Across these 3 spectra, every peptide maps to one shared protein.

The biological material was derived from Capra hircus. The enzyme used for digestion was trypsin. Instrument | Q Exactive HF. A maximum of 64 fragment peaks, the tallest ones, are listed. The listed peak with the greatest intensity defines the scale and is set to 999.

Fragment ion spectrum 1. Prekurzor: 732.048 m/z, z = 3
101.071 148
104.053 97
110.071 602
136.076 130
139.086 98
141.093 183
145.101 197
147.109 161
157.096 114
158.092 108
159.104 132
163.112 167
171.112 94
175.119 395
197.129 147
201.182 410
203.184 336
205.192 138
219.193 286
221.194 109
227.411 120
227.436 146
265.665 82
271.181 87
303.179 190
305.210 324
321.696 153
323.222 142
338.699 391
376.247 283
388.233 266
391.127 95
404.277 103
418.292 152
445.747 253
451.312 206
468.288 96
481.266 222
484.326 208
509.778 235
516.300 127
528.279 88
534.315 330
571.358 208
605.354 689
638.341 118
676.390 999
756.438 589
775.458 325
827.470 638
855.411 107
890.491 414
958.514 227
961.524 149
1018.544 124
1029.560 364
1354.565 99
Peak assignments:
y1	175.119
y4	484.326
y5	571.358
y7	756.438
y8	827.470
y9	958.514
y10	1029.560
b1	376.247
b3	534.315
b4	605.354
b5	676.390
b6	775.458
b7	890.491
b8	961.524
b9	1018.544
y1-NH3	158.092
y2-NH3	271.181
b3-H2O	516.300
internal AV	171.112
internal PV	197.129
internal DAGM[+15.9949]	391.127
immonium Q	101.071
immonium M	104.053
whole tag	305.210
Hits:
1. [+304.2054]-ASAAAVDAGM[+15.9949]AMAGQSPVLR | 0.99

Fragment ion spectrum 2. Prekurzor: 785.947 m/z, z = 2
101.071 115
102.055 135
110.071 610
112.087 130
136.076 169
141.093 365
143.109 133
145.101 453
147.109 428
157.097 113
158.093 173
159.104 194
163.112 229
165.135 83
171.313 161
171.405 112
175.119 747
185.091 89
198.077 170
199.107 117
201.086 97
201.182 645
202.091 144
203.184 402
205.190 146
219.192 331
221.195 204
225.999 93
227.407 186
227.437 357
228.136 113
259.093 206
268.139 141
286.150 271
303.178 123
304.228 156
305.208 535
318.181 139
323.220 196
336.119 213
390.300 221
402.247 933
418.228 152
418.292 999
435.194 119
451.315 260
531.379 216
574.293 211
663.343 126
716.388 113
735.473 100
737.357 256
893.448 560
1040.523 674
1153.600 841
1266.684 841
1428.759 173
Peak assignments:
y1	175.119
y2	303.178
y3	402.247
y5	574.293
y6	737.357
y8	893.448
y9	1040.523
y10	1153.600
b1	418.292
b2	531.379
b4	735.473
y1-NH3	158.093
y2-NH3	286.150
a1	390.300
internal GV	157.097
internal VQ	228.136
internal LFG	318.181
internal YGD	336.119
immonium Q	101.071
immonium R-NH3	112.087
immonium Y	136.076
Hits:
1. [+304.2054]-ILFGVYGDVQR | 0.99

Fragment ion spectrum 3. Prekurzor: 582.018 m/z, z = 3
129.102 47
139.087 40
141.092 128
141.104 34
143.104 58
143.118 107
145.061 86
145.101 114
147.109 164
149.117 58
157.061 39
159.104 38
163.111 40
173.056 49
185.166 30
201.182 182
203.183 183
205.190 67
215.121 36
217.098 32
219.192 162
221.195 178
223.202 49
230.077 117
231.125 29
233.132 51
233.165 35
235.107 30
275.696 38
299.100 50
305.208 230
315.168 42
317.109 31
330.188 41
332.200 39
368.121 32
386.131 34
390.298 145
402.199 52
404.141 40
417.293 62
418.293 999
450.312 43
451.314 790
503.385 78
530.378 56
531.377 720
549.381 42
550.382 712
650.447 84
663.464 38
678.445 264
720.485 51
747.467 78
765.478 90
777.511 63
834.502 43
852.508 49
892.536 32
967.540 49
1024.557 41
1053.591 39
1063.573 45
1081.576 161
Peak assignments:
y1	451.314
y2	550.382
y2²⁺	275.696
y3	663.464
y4	720.485
y5	777.511
y6	892.536
b1	418.293
b2	531.377
b3	678.445
b4	765.478
b5	852.508
b6	967.540
b7	1024.557
b8	1081.576
b4-H2O	747.467
b5-H2O	834.502
b8-H2O	1063.573
a1	390.298
a2	503.385
a3	650.447
internal N[+0.9840]G-CO	145.061
internal N[+0.9840]G	173.056
internal FS-H2O	217.098
internal N[+0.9840]GG	230.077
internal FS	235.107
internal SN[+0.9840]GG	317.109
whole tag	305.208
Hits:
1. [+304.2054]-ILFSSN[+0.9840]GGIVK[+304.2054] | 0.99

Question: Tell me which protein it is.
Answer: Polypyrimidine tract-binding protein 1 (PTBP1, A0A8C2S7S1).

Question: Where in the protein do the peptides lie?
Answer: ASAAAVDAGMAMAGQSPVLR (282-301), ILFGVYGDVQR (513-523), ILFSSNGGIVK (629-639).

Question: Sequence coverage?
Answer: Covered: 42 of 688 residues = 6%.